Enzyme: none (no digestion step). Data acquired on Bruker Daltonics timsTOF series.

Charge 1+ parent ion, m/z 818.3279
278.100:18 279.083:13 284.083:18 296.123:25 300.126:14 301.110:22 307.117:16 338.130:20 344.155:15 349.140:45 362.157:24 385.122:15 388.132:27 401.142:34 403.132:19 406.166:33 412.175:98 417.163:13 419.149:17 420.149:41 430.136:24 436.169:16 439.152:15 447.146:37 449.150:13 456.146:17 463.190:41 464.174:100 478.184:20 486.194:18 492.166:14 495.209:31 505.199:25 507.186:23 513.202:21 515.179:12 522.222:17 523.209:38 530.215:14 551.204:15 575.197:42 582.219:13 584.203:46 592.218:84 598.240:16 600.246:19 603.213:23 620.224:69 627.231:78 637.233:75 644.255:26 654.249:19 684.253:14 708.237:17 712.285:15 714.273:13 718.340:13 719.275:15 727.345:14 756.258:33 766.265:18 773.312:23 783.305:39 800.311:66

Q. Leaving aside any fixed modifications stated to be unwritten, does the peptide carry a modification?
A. No modifications to list.

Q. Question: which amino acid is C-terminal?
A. The residue is tyrosine (Y).

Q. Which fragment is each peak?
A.
296.123: y2 +NY
644.255: y5 +YGQ
338.130: b3 +SSY
523.209: b5 +GQ
637.233: b6 +N
406.166: y3-H2O
463.190: y4-H2O
464.174: y4-NH3
627.231: y5-NH3
714.273: y6-NH3
505.199: b5-H2O
620.224: b6-NH3
495.209: a5
800.311: precursor-H2O
300.126: internal GQN
349.140: internal YGQ

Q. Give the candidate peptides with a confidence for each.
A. SSYGQNY
Estimated probability: 0.90